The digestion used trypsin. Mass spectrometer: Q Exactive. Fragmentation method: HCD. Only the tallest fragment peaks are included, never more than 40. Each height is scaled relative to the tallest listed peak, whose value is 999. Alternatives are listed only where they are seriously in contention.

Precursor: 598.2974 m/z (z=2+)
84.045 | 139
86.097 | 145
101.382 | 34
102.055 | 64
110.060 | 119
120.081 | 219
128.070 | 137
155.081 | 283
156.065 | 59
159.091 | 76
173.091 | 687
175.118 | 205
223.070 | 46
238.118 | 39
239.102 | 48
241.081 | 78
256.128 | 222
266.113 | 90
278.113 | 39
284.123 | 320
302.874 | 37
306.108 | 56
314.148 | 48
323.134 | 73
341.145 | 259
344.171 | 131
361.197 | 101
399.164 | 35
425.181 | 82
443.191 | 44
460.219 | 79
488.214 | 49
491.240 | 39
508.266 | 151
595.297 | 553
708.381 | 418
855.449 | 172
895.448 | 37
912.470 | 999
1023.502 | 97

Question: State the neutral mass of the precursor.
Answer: Neutral mass: 1194.580 Da; formula: (m/z − 1.00728) × 2.

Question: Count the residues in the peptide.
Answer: 9 residues.

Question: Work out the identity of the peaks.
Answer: y1 +R = 175.12; y2 +W = 361.20; y3 +F = 508.27; y4 +S = 595.30; y5 +L = 708.38; y6 +F = 855.45; y7 +G = 912.47; b1 +(+26)-E = 156.07; b2 +Q = 284.12; b3 +G = 341.15; b4 +F = 488.21; y2-17 = 344.17; y3-17 = 491.24; y7-17 = 895.45; y8-17 = 1023.50; b2-18 = 266.11; b3-18 = 323.13; a1 = 128.07; a2 = 256.13; a4 = 460.22; immonium E-18 = 84.05; immonium L/I = 86.10; immonium E = 102.06; immonium F = 120.08; immonium W = 159.09

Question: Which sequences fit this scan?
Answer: (+26)-EQGFLSFWR (prob. 0.90)

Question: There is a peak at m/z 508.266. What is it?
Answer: m/z 508.266 is labelled y3, which refers to the last 3 residues (FWR), charge 1+.

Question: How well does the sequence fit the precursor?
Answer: The calculated m/z comes out at 598.2984, for an error of -1.6 ppm.

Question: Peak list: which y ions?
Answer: y1, y2, y3, y4, y5, y6 and y7.